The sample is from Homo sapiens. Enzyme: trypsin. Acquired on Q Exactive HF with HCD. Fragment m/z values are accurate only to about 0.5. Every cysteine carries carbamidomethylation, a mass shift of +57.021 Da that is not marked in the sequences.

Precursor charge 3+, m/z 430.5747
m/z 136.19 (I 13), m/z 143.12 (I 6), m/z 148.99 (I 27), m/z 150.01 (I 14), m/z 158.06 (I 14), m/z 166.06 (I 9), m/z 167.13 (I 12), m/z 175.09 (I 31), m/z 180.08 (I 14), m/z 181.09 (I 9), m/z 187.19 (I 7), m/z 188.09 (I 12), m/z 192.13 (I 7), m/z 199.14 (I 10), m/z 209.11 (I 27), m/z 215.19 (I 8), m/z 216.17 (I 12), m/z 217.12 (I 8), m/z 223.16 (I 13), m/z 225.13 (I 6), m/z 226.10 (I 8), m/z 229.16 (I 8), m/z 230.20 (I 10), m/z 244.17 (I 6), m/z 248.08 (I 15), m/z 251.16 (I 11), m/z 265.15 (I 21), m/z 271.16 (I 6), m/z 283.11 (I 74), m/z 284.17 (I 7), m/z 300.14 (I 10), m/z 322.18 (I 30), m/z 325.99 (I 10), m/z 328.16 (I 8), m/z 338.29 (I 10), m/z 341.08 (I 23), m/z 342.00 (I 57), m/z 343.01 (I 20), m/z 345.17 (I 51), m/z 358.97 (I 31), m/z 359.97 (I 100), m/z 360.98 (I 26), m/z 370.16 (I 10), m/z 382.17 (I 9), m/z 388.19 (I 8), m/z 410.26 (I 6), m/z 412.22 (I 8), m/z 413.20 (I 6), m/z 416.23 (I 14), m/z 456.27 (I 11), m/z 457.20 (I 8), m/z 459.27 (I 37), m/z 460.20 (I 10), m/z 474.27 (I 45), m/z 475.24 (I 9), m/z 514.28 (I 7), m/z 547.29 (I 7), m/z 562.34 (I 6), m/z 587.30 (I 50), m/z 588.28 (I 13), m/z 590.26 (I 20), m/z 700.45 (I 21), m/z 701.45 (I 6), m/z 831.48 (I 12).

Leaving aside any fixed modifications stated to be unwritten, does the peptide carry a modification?
No.

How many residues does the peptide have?
Peptide length = 11 residues.

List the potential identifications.
- AHIHMLLEGLR	0.99

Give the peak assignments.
[(158.06, "y1-NH3"), (175.09, "y1"), (209.11, "b2"), (230.20, "b4^2"), (271.16, "y2-NH3"), (322.18, "b3"), (328.16, "y3-NH3"), (345.17, "y3"), (416.23, "y7^2"), (456.27, "y4-H2O"), (459.27, "b4"), (460.20, "b4 iso1"), (474.27, "y4"), (475.24, "y4 iso1"), (587.30, "y5"), (588.28, "y5 iso1"), (590.26, "b5"), (700.45, "y6"), (701.45, "y6 iso1"), (831.48, "y7")]

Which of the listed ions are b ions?
b2, b3, b4 and b5.

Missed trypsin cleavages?
Missed cleavages: none.

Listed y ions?
y1, y3, y4, y5, y6 and y7.